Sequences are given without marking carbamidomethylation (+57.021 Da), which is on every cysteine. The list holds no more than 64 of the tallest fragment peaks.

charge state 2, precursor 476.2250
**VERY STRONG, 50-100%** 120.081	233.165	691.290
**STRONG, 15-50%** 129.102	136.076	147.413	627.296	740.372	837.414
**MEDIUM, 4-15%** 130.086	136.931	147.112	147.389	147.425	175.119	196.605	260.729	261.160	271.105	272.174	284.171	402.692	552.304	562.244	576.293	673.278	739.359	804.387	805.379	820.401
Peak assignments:
mz,ion
120.081,F immonium
233.165,a2
691.290,y5
627.296,y5-CH4SO
740.372,y6-CH4SO
129.102,y1-H2O
673.278,y5-H2O
284.171,y2
147.112,y1
261.160,b2
402.692,y6++
804.387,y6
562.244,y4
130.086,y1-NH3
Peptide call: FLEMM[+15.9949]HK
Assignment confidence: possible
Alternative assignments: FLEM[+15.9949]MHK, possible
Same sequence; the site is what is uncertain.
Observed mass: 950.435 Da

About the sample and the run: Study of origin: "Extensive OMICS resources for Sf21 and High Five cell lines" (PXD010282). The study covers Spodoptera frugiperda and Trichoplusia ni. Experimental condition: strain: High Five; material: cells; extract: tryptic peptides, high pH reversed-phase prefractionated; method: MaxQuant Andromeda peak list, HCD FTMS. The protease here was trypsin. Note that fragments of known charge are reported as if singly charged.